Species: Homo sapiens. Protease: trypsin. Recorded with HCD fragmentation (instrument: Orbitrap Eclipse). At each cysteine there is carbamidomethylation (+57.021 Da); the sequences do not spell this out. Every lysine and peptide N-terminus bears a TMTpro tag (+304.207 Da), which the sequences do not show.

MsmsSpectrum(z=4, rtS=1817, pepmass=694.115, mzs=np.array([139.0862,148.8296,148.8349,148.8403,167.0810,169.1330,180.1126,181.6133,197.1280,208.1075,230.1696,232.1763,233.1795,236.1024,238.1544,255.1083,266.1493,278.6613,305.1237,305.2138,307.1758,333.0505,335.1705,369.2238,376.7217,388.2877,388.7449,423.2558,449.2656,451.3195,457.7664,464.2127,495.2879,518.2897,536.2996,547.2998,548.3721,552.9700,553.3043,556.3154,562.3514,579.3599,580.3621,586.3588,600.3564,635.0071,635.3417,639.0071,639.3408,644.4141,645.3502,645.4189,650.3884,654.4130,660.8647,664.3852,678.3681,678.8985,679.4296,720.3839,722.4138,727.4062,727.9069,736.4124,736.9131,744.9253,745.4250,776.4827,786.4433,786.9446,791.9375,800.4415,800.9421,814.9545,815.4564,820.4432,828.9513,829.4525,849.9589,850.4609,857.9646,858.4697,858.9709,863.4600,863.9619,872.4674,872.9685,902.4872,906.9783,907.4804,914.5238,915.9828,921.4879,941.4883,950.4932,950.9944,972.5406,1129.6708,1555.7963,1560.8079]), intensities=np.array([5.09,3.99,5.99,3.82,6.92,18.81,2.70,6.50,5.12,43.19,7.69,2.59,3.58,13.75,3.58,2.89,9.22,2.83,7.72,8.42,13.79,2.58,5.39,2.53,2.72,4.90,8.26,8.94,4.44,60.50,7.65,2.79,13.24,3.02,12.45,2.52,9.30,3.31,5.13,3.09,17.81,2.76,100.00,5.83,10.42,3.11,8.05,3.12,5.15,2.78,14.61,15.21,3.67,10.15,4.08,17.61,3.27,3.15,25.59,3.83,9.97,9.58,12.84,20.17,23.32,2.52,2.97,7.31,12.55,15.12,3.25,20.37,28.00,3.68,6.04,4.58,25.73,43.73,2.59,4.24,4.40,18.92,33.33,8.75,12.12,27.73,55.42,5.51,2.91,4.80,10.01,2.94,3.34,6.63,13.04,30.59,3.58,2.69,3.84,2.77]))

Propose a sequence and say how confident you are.
1) GSSPSIRPIQGSQGSSS[+79.9663]PVEK - 95%

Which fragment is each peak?
169.1330 (internal PV-CO); 197.1280 (internal PV); 305.2138 (cleaved tag); 388.7449 (y4 2+); 423.2558 (y5-H3PO4 2+); 449.2656 (b2); 451.3195 (y1); 495.2879 (b7 2+); 518.2897 (b3-H2O); 536.2996 (b3); 562.3514 (y2-H2O); 580.3621 (y2); 600.3564 (b9 2+); 664.3852 (b10 2+); 679.4296 (y3); 720.3839 (b5); 727.4062 (b12-H2O 2+); 727.9069 (b12-H2O 2+ isotope); 736.4124 (b12 2+); 736.9131 (b12 2+ isotope); 776.4827 (y4); 800.4415 (b13 2+); 800.9421 (b13 2+ isotope); 815.4564 (b6-H2O); 820.4432 (b14-NH3 2+); 828.9513 (b14 2+); 829.4525 (b14 2+ isotope); 863.4600 (b15-H2O 2+); 863.9619 (b15-NH3 2+); 872.4674 (b15 2+); 872.9685 (b15 2+ isotope); 906.9783 (b16-H2O 2+); 907.4804 (b16-H2O 2+ isotope); 915.9828 (b16 2+); 950.4932 (b17-H3PO4 2+); 972.5406 (b7-NH3)

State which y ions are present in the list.
y1, y2, y3 and y4.

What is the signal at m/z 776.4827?
The signal at m/z 776.4827 corresponds to y4, namely the last 4 residues (PVEK), charge 1+.